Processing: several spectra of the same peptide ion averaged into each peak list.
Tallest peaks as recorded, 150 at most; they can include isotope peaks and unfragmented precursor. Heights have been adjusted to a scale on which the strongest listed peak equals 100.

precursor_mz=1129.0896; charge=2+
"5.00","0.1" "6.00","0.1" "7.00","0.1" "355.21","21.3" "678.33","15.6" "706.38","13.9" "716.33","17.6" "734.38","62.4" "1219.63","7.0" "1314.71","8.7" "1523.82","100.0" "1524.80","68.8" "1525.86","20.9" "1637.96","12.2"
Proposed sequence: EHLQLLPLFC[Carbamidomethyl]QSLLEMGTK
Estimated probability: 60%
Peak identities: y6+ at 678.33, y13+ at 1523.82, b6+ at 734.38, b6-H2O+ at 716.33, a6+ at 706.38, y13+ isotope at 1524.80

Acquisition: Biological source: Zea mays. Fragmentation used: HCD. The fragment scans are low resolution (about ±0.5 m/z).